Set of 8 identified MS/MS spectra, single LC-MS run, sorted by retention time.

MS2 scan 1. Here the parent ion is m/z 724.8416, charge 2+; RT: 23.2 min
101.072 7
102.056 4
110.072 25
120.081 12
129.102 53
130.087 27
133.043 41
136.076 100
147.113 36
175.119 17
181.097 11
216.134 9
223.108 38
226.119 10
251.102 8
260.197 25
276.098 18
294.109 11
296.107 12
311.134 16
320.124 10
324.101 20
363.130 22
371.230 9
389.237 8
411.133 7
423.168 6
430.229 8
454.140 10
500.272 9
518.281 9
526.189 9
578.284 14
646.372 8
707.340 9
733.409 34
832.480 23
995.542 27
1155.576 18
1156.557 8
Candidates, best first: {"[Carbamyl]-SYC[Carbamidomethyl]YVSKEELK": "firm, 99%"}
Elemental formula: C63H97N15O22S | Observed mass: 1447.669 Da | Residues the ladder does not order: S1-Y2
Annotated peaks:
101.072 7 none
102.056 4 E immonium
110.072 25 none
120.081 12 none
129.102 53 y1-H2O
130.087 27 y1-NH3
133.043 41 C(cam) immonium
136.076 100 Y immonium
147.113 36 y1
175.119 17 none
181.097 11 none
216.134 9 int SK
223.108 38 none
226.119 10 none
251.102 8 none
260.197 25 y2
276.098 18 b2-H2O
294.109 11 b2
296.107 12 int YC[Carbamidomethyl]-CO
311.134 16 none
320.124 10 none
324.101 20 int YC[Carbamidomethyl]
363.130 22 none
371.230 9 y3-H2O
389.237 8 y3
411.133 7 none
423.168 6 int C[Carbamidomethyl]YV
430.229 8 none
454.140 10 b3
500.272 9 y4-H2O
518.281 9 y4
526.189 9 none
578.284 14 y9++
646.372 8 y5
707.340 9 none
733.409 34 y6
832.480 23 y7
995.542 27 y8
1155.576 18 y9
1156.557 8 none

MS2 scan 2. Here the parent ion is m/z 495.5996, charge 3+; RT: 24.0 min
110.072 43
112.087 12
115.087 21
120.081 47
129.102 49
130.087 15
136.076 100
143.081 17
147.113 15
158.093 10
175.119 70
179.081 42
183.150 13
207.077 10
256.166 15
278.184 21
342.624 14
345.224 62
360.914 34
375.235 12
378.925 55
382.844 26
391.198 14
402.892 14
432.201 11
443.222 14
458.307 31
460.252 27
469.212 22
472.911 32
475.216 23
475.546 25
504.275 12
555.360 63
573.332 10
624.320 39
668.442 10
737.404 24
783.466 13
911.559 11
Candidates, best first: {"[Carbamyl]-YTEHKDIPLGIR": "firm, 99%"}
Elemental formula: C66H105N19O20 | Observed mass: 1483.777 Da | Residues the ladder does not order: T2-H4, G10-I11
Annotated peaks:
110.072 43 H immonium
112.087 12 R-NH3 immonium
115.087 21 none
120.081 47 none
129.102 49 none
130.087 15 none
136.076 100 Y immonium
143.081 17 none
147.113 15 none
158.093 10 y1-NH3
175.119 70 y1
179.081 42 a1
183.150 13 none
207.077 10 b1
256.166 15 none
278.184 21 y5++
342.624 14 none
345.224 62 y3
360.914 34 none
375.235 12 none
378.925 55 none
382.844 26 none
391.198 14 none
402.892 14 none
432.201 11 none
443.222 14 none
458.307 31 y4
460.252 27 none
469.212 22 none
472.911 32 none
475.216 23 none
475.546 25 none
504.275 12 none
555.360 63 y5
573.332 10 none
624.320 39 none
668.442 10 y6
737.404 24 none
783.466 13 y7
911.559 11 y8

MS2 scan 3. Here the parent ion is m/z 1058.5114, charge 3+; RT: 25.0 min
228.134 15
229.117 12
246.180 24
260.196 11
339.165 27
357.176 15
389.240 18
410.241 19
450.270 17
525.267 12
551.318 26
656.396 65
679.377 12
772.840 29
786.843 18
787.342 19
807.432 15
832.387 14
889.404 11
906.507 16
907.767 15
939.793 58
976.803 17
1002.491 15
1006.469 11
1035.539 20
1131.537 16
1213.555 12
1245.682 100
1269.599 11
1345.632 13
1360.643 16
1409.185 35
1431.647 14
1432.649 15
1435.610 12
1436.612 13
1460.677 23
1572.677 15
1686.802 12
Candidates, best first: {"EVQPPSKDSGYGIESC[Carbamidomethyl]GHPIEVQQTGFVK": "good, 90%"}
Elemental formula: C138H213N37O47S | Observed mass: 3172.512 Da | Residues the ladder does not order: E1-V2, P5-E14, S15-H18, P19-I20, G26-F27, V28-K29
Annotated peaks:
228.134 15 int VQ
229.117 12 b2
246.180 24 y2
260.196 11 none
339.165 27 b3-H2O
357.176 15 b3
389.240 18 none
410.241 19 int PPSK
450.270 17 y4
525.267 12 int PPSKD
551.318 26 y5
656.396 65 none
679.377 12 y6
772.840 29 none
786.843 18 none
787.342 19 none
807.432 15 y7
832.387 14 none
889.404 11 none
906.507 16 y8
907.767 15 none
939.793 58 none
976.803 17 none
1002.491 15 none
1006.469 11 none
1035.539 20 y9
1131.537 16 none
1213.555 12 none
1245.682 100 y11
1269.599 11 none
1345.632 13 none
1360.643 16 y25++
1409.185 35 y26++
1431.647 14 none
1432.649 15 none
1435.610 12 none
1436.612 13 none
1460.677 23 none
1572.677 15 none
1686.802 12 y15

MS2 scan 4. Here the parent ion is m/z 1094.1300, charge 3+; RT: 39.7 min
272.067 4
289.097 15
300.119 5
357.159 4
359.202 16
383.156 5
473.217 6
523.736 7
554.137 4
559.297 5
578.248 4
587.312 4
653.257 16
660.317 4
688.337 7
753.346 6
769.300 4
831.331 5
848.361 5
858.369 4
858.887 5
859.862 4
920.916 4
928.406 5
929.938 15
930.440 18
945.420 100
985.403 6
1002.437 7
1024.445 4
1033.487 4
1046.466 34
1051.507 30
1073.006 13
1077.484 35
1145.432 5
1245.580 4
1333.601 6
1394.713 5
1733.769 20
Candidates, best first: {"C[Carbamidomethyl]QPGYYGDGFQC[Carbamidomethyl]IPDSTSSLTPC[Carbamidomethyl]EQQQR via the M+1 peak": "good, 90%"}
Elemental formula: C136H203N39O50S3 | Observed mass: 3279.368 Da (M+1 peak) | Residues the ladder does not order: C1-Q2, P3-Y6, G7-F10, Q11-I13, P14-T17, S18-L20, Q25-R28
Annotated peaks:
272.067 4 b2-NH3
289.097 15 b2
300.119 5 int PDS
357.159 4 none
359.202 16 none
383.156 5 none
473.217 6 y7++
523.736 7 y8++
554.137 4 none
559.297 5 y4
578.248 4 none
587.312 4 none
653.257 16 int PGYYGD
660.317 4 none
688.337 7 y5
753.346 6 none
769.300 4 b6
831.331 5 y6-NH3
848.361 5 y6
858.369 4 none
858.887 5 y15-NH3++
859.862 4 none
920.916 4 none
928.406 5 y7-NH3
929.938 15 none
930.440 18 none
945.420 100 y7
985.403 6 none
1002.437 7 none
1024.445 4 none
1033.487 4 none
1046.466 34 y8
1051.507 30 none
1073.006 13 none
1077.484 35 none
1145.432 5 b10
1245.580 4 none
1333.601 6 y11
1394.713 5 none
1733.769 20 y15

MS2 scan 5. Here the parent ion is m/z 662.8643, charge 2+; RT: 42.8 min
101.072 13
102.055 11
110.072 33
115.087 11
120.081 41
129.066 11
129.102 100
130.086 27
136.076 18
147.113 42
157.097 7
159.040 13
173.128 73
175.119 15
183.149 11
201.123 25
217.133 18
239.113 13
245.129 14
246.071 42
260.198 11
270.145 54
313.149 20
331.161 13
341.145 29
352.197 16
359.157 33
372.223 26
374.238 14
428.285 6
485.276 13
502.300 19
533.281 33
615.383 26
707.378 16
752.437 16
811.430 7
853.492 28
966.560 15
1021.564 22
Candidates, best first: {"[Carbamyl]-DSLLTHIQNLK": "firm, 99%"}
Elemental formula: C57H97N17O19 | Observed mass: 1323.714 Da | Residues the ladder does not order: none
Annotated peaks:
101.072 13 Q immonium
102.055 11 none
110.072 33 H immonium
115.087 11 none
120.081 41 none
129.066 11 none
129.102 100 y1-H2O
130.086 27 y1-NH3
136.076 18 none
147.113 42 y1
157.097 7 none
159.040 13 b1
173.128 73 none
175.119 15 none
183.149 11 none
201.123 25 none
217.133 18 none
239.113 13 none
245.129 14 none
246.071 42 b2
260.198 11 y2
270.145 54 none
313.149 20 none
331.161 13 a3
341.145 29 b3-H2O
352.197 16 int LTH
359.157 33 b3
372.223 26 none
374.238 14 y3
428.285 6 none
485.276 13 y4-NH3
502.300 19 y4
533.281 33 none
615.383 26 y5
707.378 16 none
752.437 16 y6
811.430 7 none
853.492 28 y7
966.560 15 y8
1021.564 22 none

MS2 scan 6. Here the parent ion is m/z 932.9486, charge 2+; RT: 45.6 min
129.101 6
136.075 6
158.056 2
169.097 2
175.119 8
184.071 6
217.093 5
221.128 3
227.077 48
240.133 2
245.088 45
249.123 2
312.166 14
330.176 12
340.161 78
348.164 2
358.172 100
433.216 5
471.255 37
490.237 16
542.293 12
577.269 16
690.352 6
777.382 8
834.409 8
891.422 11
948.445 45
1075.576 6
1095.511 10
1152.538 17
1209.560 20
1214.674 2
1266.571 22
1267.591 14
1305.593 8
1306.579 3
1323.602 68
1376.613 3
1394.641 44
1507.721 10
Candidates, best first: {"[Carbamyl]-GGSLLAGGGGFGGGSLSGGGGSR": "firm, 99%"}
Elemental formula: C75H121N27O29 | Observed mass: 1863.883 Da | Residues the ladder does not order: G1-G2, G19-S22
Annotated peaks:
129.101 6 none
136.075 6 none
158.056 2 b2
169.097 2 none
175.119 8 y1
184.071 6 none
217.093 5 a3
221.128 3 none
227.077 48 b3-H2O
240.133 2 none
245.088 45 b3
249.123 2 none
312.166 14 none
330.176 12 a4
340.161 78 b4-H2O
348.164 2 none
358.172 100 b4
433.216 5 y5
471.255 37 b5
490.237 16 y6
542.293 12 b6
577.269 16 y7
690.352 6 y8
777.382 8 y9
834.409 8 y10
891.422 11 y11
948.445 45 y12
1075.576 6 none
1095.511 10 y13
1152.538 17 y14
1209.560 20 y15
1214.674 2 none
1266.571 22 y16
1267.591 14 none
1305.593 8 y17-H2O
1306.579 3 y17-NH3
1323.602 68 y17
1376.613 3 none
1394.641 44 y18
1507.721 10 y19

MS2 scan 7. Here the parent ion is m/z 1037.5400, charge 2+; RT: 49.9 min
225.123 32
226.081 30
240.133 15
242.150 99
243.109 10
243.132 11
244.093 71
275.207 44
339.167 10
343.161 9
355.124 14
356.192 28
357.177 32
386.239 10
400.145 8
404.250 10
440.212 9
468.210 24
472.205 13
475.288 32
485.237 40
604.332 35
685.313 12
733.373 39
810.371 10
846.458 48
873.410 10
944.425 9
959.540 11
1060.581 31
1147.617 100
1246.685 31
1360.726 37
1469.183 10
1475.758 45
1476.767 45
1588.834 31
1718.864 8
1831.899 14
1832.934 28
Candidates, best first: {"LQNELDNVSTLLEEAEKK via the M+1 peak": "good, 90%"}
Elemental formula: C88H149N23O34 | Observed mass: 2073.065 Da (M+1 peak) | Residues the ladder does not order: L1-Q2
Annotated peaks:
225.123 32 b2-NH3
226.081 30 int NE-H2O
240.133 15 none
242.150 99 b2
243.109 10 int QN
243.132 11 int EL
244.093 71 int NE
275.207 44 y2
339.167 10 b3-NH3
343.161 9 int LDN
355.124 14 none
356.192 28 b3
357.177 32 int NEL
386.239 10 y3-H2O
400.145 8 none
404.250 10 y3
440.212 9 none
468.210 24 b4-NH3
472.205 13 int NELD
475.288 32 y4
485.237 40 b4
604.332 35 y5
685.313 12 none
733.373 39 y6
810.371 10 b7-NH3
846.458 48 y7
873.410 10 none
944.425 9 none
959.540 11 y8
1060.581 31 y9
1147.617 100 y10
1246.685 31 y11
1360.726 37 y12
1469.183 10 none
1475.758 45 y13
1476.767 45 y13 M+1
1588.834 31 y14
1718.864 8 none
1831.899 14 y16
1832.934 28 none

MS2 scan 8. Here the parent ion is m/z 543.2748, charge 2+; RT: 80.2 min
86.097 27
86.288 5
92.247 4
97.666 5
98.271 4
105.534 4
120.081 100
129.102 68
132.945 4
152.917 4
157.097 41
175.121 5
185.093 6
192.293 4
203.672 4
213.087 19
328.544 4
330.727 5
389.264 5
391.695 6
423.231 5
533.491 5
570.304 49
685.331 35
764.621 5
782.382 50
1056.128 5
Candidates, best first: {"[Carbamyl]-LFPDFFTR": "firm, 99%"}
Elemental formula: C53H72N12O13 | Observed mass: 1084.535 Da | Residues the ladder does not order: F6-T7
Annotated peaks:
86.097 27 L/I immonium
86.288 5 none
92.247 4 none
97.666 5 none
98.271 4 none
105.534 4 none
120.081 100 F immonium
129.102 68 a1
132.945 4 none
152.917 4 none
157.097 41 b1
175.121 5 y1
185.093 6 int PD-CO
192.293 4 none
203.672 4 none
213.087 19 int PD
328.544 4 none
330.727 5 none
389.264 5 none
391.695 6 y6++
423.231 5 y3
533.491 5 none
570.304 49 y4
685.331 35 y5
764.621 5 none
782.382 50 y6
1056.128 5 none

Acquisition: The analysed material came from Homo sapiens. Sample conditions: material: lung tissue; clinical group: lung squamous cell carcinoma tumor; method: label-free LC-MS/MS, Q Exactive, basic reversed-phase fractionation; fraction: bRPLC fraction 03. Protein cleavage by trypsin. Fragmentation = HCD.